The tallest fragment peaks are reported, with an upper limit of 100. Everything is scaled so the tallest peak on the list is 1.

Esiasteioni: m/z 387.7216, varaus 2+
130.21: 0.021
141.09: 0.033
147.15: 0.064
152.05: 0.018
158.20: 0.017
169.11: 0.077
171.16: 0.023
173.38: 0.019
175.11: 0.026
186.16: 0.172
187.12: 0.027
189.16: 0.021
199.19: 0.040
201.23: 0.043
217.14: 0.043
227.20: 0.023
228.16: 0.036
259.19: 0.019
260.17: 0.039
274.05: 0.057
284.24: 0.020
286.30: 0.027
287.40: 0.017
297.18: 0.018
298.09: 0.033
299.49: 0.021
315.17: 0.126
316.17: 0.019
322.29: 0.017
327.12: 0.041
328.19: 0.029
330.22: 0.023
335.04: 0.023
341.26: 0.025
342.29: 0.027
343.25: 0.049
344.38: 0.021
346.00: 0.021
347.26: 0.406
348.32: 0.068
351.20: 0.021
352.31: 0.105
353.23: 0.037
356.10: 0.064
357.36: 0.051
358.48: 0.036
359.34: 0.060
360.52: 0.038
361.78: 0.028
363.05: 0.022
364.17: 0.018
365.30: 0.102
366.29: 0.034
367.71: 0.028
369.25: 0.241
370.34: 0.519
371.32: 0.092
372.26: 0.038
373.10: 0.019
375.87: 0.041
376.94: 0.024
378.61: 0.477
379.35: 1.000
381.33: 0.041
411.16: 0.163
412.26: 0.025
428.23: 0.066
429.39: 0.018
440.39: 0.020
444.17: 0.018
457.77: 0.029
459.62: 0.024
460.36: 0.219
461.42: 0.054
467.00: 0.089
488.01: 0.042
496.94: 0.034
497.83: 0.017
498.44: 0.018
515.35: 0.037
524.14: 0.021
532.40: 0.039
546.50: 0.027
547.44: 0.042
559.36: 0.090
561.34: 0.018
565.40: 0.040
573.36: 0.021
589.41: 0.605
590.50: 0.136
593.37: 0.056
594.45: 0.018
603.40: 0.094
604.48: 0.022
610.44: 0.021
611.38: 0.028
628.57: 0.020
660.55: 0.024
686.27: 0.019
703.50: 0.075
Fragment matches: y1 = 147.15 | b2-NH3 = 169.11 | b2 = 186.16 | y2 = 260.17 | b3-NH3 = 298.09 | b3 = 315.17 | y3-NH3 = 330.22 | y3 = 347.26 | y6++ = 352.31 | prec-H2O++ = 378.61 | b4-NH3 = 411.16 | b4-NH3 iso1 = 412.26 | b4 = 428.23 | b4 iso1 = 429.39 | y4 = 460.36 | y4 iso1 = 461.42 | b5 = 515.35 | y5 = 589.41 | y5 iso1 = 590.50 | b6-H2O = 610.44 | b6-NH3 = 611.38 | y6 = 703.50
Peptide: ANEISLK (98%)
Elemental formula: C33H59N9O12
Theoretical neutral mass: 773.4283 Da
Precursor mass error: +0.4 ppm
Matched intensity: 41%
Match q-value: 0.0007
Measured neutral mass: 773.429 Da

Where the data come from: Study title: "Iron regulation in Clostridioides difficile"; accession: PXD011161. Sample origin: Clostridioides difficile 050-P50-2011. Enzyme used for proteolysis: trypsin. Fragmentation was carried out by CID, with LTQ Orbitrap Elite as the instrument. The fragment scans are low resolution (about ±0.5 m/z).